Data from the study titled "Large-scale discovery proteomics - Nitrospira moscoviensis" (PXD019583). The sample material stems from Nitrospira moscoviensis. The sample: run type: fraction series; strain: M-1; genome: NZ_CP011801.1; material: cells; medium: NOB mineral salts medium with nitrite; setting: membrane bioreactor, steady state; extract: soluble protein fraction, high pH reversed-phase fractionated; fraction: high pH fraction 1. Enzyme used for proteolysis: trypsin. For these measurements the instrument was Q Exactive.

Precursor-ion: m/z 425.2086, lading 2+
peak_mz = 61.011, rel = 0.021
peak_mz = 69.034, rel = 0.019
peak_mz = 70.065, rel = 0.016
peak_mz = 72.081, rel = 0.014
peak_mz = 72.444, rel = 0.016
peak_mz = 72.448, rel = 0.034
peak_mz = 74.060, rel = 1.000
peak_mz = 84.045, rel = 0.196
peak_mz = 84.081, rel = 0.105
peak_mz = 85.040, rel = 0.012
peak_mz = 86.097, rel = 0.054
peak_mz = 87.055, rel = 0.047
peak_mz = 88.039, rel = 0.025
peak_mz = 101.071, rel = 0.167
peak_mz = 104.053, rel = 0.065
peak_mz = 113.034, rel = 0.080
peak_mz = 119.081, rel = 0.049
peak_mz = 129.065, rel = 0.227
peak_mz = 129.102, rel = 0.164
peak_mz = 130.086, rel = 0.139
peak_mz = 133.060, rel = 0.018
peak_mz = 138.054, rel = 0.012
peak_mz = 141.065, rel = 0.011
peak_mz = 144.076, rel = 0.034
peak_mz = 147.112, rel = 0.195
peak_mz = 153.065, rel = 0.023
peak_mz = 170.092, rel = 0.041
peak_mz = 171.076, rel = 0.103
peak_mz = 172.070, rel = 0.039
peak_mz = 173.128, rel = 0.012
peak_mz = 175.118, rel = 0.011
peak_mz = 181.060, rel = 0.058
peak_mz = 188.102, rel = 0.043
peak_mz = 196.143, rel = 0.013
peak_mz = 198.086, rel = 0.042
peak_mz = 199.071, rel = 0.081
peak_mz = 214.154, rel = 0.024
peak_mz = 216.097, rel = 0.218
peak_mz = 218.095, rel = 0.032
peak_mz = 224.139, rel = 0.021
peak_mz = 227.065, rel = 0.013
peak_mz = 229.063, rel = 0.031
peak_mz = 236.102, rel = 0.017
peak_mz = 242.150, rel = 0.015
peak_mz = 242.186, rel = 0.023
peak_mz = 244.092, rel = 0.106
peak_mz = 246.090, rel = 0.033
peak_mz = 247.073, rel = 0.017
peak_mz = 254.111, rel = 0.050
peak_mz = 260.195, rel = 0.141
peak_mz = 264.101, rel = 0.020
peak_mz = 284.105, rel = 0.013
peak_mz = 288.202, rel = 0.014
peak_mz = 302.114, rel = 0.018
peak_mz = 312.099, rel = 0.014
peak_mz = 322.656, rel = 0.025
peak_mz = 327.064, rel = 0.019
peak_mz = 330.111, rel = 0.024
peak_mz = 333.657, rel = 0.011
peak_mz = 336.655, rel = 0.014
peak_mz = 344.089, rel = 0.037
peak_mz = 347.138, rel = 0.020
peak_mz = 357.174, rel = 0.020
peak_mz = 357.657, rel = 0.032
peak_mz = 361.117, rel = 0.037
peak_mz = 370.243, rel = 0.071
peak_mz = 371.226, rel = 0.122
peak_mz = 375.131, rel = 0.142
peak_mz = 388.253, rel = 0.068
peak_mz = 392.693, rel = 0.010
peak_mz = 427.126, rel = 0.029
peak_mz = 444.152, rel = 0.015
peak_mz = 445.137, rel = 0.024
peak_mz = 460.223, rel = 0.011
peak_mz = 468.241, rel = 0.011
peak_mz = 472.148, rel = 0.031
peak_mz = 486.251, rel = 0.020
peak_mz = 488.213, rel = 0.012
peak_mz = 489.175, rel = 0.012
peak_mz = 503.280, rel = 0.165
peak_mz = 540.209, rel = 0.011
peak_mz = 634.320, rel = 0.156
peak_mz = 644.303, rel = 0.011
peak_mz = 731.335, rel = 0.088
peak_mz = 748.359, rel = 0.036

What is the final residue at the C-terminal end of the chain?
Lysine, i.e. K.

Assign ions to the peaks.
147.112 y1 +K
260.195 y2 +L
388.253 y3 +Q
503.280 y4 +D
634.320 y5 +M
748.359 y6 +N
216.097 b2 +TN
347.138 b3 +M
129.102 y1-H2O
130.086 y1-NH3
242.186 y2-H2O
370.243 y3-H2O
371.226 y3-NH3
486.251 y4-NH3
731.335 y6-NH3
198.086 b2-H2O
199.071 b2-NH3
330.111 b3-NH3
444.152 b4-H2O
445.137 b4-NH3
74.060 a1
188.102 a2
214.154 int QL-CO
218.095 int NM-CO
242.150 int QL
244.092 int DQ
246.090 int NM
247.073 int MD
357.174 int DQL
361.117 int NMD
375.131 int MDQ
488.213 int MDQL
489.175 int NMDQ
84.045 Q-NH3 immonium
84.081 K-NH3 immonium
86.097 L/I immonium
87.055 N immonium
88.039 D immonium
101.071 Q immonium
104.053 M immonium

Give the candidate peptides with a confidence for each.
TNMDQLK
Probability: 99%